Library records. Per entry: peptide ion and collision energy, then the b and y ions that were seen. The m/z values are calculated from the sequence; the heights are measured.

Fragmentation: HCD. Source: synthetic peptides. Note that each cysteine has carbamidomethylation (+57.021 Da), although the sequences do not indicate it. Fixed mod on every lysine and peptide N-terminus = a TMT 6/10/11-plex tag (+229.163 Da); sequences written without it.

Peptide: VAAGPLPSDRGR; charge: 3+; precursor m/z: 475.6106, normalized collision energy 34
- m_z=175.12, height=5, ion=y1
- m_z=194.62, height=34, ion=y3²⁺
- m_z=232.14, height=5, ion=y2
- m_z=252.14, height=2, ion=y4²⁺
- m_z=329.24, height=7, ion=b1
- m_z=344.18, height=27, ion=y6²⁺
- m_z=388.24, height=8, ion=y3
- m_z=400.28, height=7, ion=b2
- m_z=449.25, height=4, ion=y8²⁺
- m_z=471.31, height=10, ion=b3
- m_z=477.76, height=7, ion=y9²⁺
- m_z=513.28, height=5, ion=y10²⁺
- m_z=528.33, height=100, ion=b4
- m_z=548.80, height=19, ion=y11²⁺
- m_z=590.30, height=2, ion=y5
- m_z=597.35, height=1, ion=b10²⁺
- m_z=625.39, height=2, ion=b5
- m_z=625.86, height=4, ion=b11²⁺
- m_z=687.35, height=16, ion=y6
- m_z=738.47, height=11, ion=b6
- m_z=1037.58, height=4, ion=b9

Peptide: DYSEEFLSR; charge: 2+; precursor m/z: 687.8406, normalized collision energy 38
- m_z=175.12, height=92, ion=y1
- m_z=262.15, height=18, ion=y2
- m_z=345.20, height=69, ion=b1
- m_z=375.24, height=10, ion=y3
- m_z=508.26, height=21, ion=b2
- m_z=522.30, height=46, ion=y4
- m_z=595.29, height=23, ion=b3
- m_z=651.35, height=31, ion=y5
- m_z=724.34, height=46, ion=b4
- m_z=780.39, height=5, ion=y6
- m_z=853.38, height=100, ion=b5
- m_z=867.42, height=15, ion=y7
- m_z=1000.45, height=46, ion=b6
- m_z=1030.48, height=46, ion=y8
- m_z=1113.53, height=10, ion=b7

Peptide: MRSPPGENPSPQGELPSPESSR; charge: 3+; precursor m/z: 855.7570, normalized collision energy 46
- m_z=175.12, height=64, ion=y1
- m_z=259.16, height=14, ion=b2²⁺
- m_z=262.15, height=16, ion=y2
- m_z=288.14, height=7, ion=y5²⁺
- m_z=302.68, height=4, ion=b3²⁺
- m_z=349.18, height=54, ion=y3
- m_z=351.20, height=4, ion=b4²⁺
- m_z=361.21, height=25, ion=b1
- m_z=399.73, height=8, ion=b5²⁺
- m_z=428.24, height=12, ion=b6²⁺
- m_z=492.76, height=59, ion=b7²⁺
- m_z=517.31, height=38, ion=b2
- m_z=549.78, height=64, ion=b8²⁺
- m_z=575.28, height=47, ion=y5
- m_z=598.31, height=18, ion=b9²⁺
- m_z=604.34, height=20, ion=b3
- m_z=641.82, height=10, ion=b10²⁺
- m_z=642.31, height=7, ion=y12²⁺
- m_z=662.31, height=21, ion=y6
- m_z=754.38, height=4, ion=b12²⁺
- m_z=759.36, height=100, ion=y7
- m_z=798.45, height=3, ion=b5
- m_z=855.47, height=25, ion=b6
- m_z=872.45, height=40, ion=y8
- m_z=984.51, height=42, ion=b7
- m_z=1001.49, height=12, ion=y9
- m_z=1058.51, height=33, ion=y10
- m_z=1098.56, height=50, ion=b8
- m_z=1186.57, height=9, ion=y11
- m_z=1282.64, height=3, ion=b10
- m_z=1283.62, height=27, ion=y12
- m_z=1370.65, height=3, ion=y13
- m_z=1467.71, height=4, ion=y14

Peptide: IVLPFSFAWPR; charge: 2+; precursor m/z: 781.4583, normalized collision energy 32
- m_z=175.12, height=5, ion=y1
- m_z=272.17, height=16, ion=y2
- m_z=343.25, height=73, ion=b1
- m_z=442.32, height=72, ion=b2
- m_z=458.25, height=4, ion=y3
- m_z=504.26, height=2, ion=y8²⁺
- m_z=529.29, height=4, ion=y4
- m_z=555.41, height=80, ion=b3
- m_z=560.80, height=1, ion=y9²⁺
- m_z=652.46, height=1, ion=b4
- m_z=676.36, height=3, ion=y5
- m_z=763.39, height=5, ion=y6
- m_z=799.53, height=7, ion=b5
- m_z=886.56, height=10, ion=b6
- m_z=910.46, height=4, ion=y7
- m_z=1007.51, height=100, ion=y8
- m_z=1033.63, height=7, ion=b7
- m_z=1104.67, height=30, ion=b8
- m_z=1120.59, height=44, ion=y9
- m_z=1219.66, height=75, ion=y10
- m_z=1290.74, height=12, ion=b9

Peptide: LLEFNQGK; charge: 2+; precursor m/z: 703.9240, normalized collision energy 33
- m_z=343.25, height=100, ion=b1
- m_z=376.28, height=29, ion=y1
- m_z=433.30, height=44, ion=y2
- m_z=456.34, height=56, ion=b2
- m_z=532.80, height=3, ion=y7²⁺
- m_z=561.36, height=27, ion=y3
- m_z=585.38, height=87, ion=b3
- m_z=675.40, height=51, ion=y4
- m_z=732.45, height=28, ion=b4
- m_z=822.47, height=70, ion=y5
- m_z=846.49, height=29, ion=b5
- m_z=951.51, height=64, ion=y6
- m_z=974.55, height=28, ion=b6
- m_z=1031.57, height=14, ion=b7
- m_z=1064.59, height=91, ion=y7

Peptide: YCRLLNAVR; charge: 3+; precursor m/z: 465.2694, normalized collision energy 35
- m_z=175.12, height=100, ion=y1
- m_z=274.19, height=9, ion=y2
- m_z=345.22, height=14, ion=y3
- m_z=355.19, height=26, ion=b3²⁺
- m_z=393.23, height=33, ion=b1
- m_z=411.73, height=9, ion=b4²⁺
- m_z=421.27, height=2, ion=y7²⁺
- m_z=468.27, height=13, ion=b5²⁺

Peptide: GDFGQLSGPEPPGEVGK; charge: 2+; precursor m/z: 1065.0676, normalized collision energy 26
- m_z=287.19, height=3, ion=b1
- m_z=376.28, height=12, ion=y1
- m_z=402.22, height=36, ion=b2
- m_z=433.30, height=31, ion=y2
- m_z=521.29, height=1, ion=y8²⁺
- m_z=532.37, height=24, ion=y3
- m_z=549.29, height=9, ion=b3
- m_z=606.31, height=6, ion=b4
- m_z=661.41, height=3, ion=y4
- m_z=718.43, height=5, ion=y5
- m_z=734.37, height=20, ion=b5
- m_z=815.48, height=10, ion=y6
- m_z=847.45, height=28, ion=b6
- m_z=912.54, height=100, ion=y7
- m_z=934.48, height=24, ion=b7
- m_z=991.50, height=14, ion=b8
- m_z=1041.58, height=1, ion=y8
- m_z=1088.56, height=1, ion=b9
- m_z=1138.63, height=9, ion=y9
- m_z=1195.65, height=12, ion=y10
- m_z=1217.60, height=40, ion=b10
- m_z=1282.68, height=11, ion=y11
- m_z=1314.65, height=2, ion=b11
- m_z=1395.77, height=3, ion=y12
- m_z=1696.84, height=1, ion=b15